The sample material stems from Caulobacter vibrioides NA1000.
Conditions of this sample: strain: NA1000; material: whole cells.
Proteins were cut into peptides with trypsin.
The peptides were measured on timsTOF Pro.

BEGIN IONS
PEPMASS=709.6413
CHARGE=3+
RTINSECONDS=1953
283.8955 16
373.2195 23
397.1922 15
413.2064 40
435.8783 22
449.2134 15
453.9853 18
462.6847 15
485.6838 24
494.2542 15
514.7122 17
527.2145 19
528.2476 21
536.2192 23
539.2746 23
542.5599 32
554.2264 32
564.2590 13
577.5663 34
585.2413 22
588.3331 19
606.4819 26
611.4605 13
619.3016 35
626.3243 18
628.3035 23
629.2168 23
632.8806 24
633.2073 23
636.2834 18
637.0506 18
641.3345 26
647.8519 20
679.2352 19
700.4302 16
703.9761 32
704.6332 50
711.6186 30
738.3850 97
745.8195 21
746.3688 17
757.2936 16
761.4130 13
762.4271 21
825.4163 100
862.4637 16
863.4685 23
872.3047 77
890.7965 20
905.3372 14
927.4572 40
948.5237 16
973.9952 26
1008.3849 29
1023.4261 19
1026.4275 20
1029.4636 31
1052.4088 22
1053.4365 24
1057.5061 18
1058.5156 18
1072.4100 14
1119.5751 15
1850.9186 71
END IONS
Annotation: 528.2476 -> y4; 641.3345 -> y5 +L; 738.3850 -> y6 +P; 825.4163 -> y7 +S; 413.2064 -> y7++; 1057.5061 -> y9 +MT; 628.3035 -> y11++ +PT; 585.2413 -> b5; 757.2936 -> b7 +GD; 872.3047 -> b8 +D; 761.4130 -> y7-CH4SO; 862.4637 -> y8-CH4SO; 619.3016 -> y11-H2O++; 1052.4088 -> b10-H2O; 703.9761 -> precursor-NH3+++; 1058.5156 -> y9 M+1
Putative peptide: FGHNEGDDPTMTSPLM(+15.99)YAK (confidence 0.90)
Elemental formula: C91H135N23O32S2
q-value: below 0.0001
Protein match: 2-oxoglutarate dehydrogenase E1 component (sucA, A0A0H3C4B5)
Position in protein: 497-515
Protein's organism: Caulobacter vibrioides
Observed mass: 2125.902 Da
Order taken from the database: F1-E5, G6-D7, P9-T10, M11-T12, M16-K19